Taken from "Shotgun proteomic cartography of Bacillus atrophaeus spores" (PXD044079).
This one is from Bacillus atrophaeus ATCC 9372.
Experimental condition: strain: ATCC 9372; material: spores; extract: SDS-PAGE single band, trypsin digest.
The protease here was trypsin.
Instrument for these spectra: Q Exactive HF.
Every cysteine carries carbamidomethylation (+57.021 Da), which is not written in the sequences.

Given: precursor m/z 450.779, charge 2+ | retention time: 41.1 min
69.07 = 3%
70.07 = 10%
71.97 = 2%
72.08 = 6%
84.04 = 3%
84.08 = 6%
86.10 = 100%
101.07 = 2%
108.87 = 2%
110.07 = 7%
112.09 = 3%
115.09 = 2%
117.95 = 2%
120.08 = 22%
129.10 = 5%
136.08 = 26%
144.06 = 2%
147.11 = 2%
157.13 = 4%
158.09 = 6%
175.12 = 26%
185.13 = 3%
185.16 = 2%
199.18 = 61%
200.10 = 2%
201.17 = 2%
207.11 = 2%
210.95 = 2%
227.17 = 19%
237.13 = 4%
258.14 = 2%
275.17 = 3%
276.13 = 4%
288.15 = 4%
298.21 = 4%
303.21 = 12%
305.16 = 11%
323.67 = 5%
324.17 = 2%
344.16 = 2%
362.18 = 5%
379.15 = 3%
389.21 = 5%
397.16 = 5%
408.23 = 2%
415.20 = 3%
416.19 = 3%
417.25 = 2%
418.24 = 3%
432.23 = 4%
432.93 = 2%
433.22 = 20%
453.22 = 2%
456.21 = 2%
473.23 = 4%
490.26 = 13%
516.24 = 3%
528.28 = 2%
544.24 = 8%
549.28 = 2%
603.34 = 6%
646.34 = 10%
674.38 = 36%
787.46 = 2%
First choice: IIAITNQK
Confidence: confident
Modifications: none; Backbone bonds with an ion: 7 of 7; Protein match: AAA domain-containing protein (BATR1942_18565, A0ABN3ZGC7); Position in protein: 4-11; Precursor neutral mass: 899.543 Da; Order not fixed by the main ion series: none
Annotation:
147.11  y1 +K
275.17  y2 +Q
389.21  y3 +N
490.26  y4 +T
603.34  y5 +I
674.38  y6 +A
787.46  y7 +I
227.17  b2 +II
298.21  b3 +A
129.10  y1-H2O
258.14  y2-NH3
199.18  a2
157.13  internal IA-CO
185.13  internal IA
344.16  internal TNQ
84.04  Q-NH3 immonium
84.08  K-NH3 immonium
86.10  L/I immonium
101.07  Q immonium
Another precursor seems to contribute: HVCFYPMDKR [z=3] - y1 175.12, b2 237.13, y2 303.21, b3 397.16, y3 418.24, y4 549.28, y5 646.34